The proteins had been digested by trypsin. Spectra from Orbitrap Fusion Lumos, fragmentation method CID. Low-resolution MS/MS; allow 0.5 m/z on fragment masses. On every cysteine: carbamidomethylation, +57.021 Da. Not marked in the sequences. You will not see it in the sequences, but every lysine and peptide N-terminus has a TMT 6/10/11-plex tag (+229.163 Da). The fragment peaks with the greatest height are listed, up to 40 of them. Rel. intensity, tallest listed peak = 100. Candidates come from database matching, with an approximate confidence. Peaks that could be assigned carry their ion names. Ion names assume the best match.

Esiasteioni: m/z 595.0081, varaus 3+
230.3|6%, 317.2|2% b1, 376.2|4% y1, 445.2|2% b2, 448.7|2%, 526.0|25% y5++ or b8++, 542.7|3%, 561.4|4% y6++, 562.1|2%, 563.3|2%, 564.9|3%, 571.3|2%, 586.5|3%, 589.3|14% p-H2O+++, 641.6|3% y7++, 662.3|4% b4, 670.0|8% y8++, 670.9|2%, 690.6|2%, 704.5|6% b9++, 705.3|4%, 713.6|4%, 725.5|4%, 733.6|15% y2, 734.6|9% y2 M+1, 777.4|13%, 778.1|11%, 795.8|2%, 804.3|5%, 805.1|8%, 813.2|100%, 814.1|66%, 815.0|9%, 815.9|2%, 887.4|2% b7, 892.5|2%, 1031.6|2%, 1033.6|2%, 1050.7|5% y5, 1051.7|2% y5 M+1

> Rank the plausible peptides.
SQGCAPGYKK
Assignment confidence: 99%

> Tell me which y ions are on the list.
y1, y2, y5, y6, y7 and y8.

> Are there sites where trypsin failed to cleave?
Missed sites: 1, after K9.

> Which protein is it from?
Serotransferrin (Tf, P12346), residues 502 to 511; the same sequence is also encoded elsewhere (other genes: 1).